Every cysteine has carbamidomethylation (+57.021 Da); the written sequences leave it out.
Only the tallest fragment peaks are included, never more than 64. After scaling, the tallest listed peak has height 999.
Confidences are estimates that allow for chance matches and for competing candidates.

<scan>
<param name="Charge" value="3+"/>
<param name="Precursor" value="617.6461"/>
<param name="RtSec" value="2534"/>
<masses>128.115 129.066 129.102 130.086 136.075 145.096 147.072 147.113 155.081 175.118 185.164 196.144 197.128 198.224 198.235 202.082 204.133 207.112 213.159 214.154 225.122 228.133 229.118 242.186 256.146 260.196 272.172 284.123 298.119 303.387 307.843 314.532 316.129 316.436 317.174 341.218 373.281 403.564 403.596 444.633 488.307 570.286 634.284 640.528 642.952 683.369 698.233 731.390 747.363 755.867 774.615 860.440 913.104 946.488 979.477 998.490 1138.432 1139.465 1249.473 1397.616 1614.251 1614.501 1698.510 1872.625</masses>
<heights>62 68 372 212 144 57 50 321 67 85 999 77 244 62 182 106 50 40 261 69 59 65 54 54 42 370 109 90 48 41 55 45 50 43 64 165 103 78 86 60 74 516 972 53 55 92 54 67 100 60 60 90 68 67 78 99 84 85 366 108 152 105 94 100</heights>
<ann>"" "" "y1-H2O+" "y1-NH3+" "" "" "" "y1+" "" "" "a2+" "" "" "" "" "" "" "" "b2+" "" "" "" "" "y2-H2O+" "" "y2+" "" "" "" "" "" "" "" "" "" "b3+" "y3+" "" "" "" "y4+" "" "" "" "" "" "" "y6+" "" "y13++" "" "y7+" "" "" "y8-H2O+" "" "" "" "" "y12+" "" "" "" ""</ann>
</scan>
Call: LVQIDGNNHENEDILK
Est. probability: 0.99
Next best: n/a
Modifications: none; Mass error: -0.3 ppm; Intensity explained: 38%; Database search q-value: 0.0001; From protein: Metallophos domain-containing protein (G4VFG2); Protein positions: 292-307; Taxon: Schistosoma mansoni; Measured neutral mass: 1849.916 Da

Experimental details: Source species: Schistosoma mansoni. Conditions of this sample: material: esophageal fragment of adult worm; time: adult, 45 days after mouse infection. Enzymatic digestion was performed using trypsin. Measured on Q Exactive HF.